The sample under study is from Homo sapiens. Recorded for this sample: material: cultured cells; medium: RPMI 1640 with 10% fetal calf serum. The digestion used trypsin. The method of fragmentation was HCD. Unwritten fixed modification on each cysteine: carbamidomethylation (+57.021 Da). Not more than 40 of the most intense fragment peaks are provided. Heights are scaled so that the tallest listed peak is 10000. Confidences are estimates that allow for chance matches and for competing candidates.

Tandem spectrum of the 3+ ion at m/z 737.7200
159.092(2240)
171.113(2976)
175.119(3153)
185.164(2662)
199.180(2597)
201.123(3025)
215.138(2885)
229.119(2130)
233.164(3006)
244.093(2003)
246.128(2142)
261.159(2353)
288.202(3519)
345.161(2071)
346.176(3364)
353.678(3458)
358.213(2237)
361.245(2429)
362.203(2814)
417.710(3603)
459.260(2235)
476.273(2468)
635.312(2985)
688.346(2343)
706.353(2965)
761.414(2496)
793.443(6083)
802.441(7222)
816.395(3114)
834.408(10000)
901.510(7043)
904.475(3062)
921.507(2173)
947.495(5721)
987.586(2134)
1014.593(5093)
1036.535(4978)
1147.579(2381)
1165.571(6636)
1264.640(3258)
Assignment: [Acetyl]-LHDINAQLVEDQGFLDTLK
Estimated probability: 90%
Modifications: acetylation on the N-terminus
Elemental formula: C98H155N25O33
Monoisotopic mass: 2210.1219 Da
Cleavages seen: 10 of 18
Protein match: AP-1 complex subunit beta-1 (AP1B1, Q10567)
Ion assignments: 361.245 = y(3)+; 476.273 = y(4)+; 793.443 = y(7)+; 921.507 = y(8)+; 1036.535 = y(9)+; 1165.571 = y(10)+; 1264.640 = y(11)+; 635.312 = b(5)+; 706.353 = b(6)+; 353.678 = b(6)++; 834.408 = b(7)+; 417.710 = b(7)++; 947.495 = b(8)+; 904.475 = y(8)-NH3+; 1147.579 = y(10)-H2O+; 688.346 = b(6)-H2O+; 345.161 = b(6)-NH3++; 816.395 = b(7)-H2O+; 201.123 = internal DI-CO; 215.138 = internal TL; 229.119 = internal DI; 233.164 = internal FL-CO; 244.093 = internal DQ; 261.159 = internal FL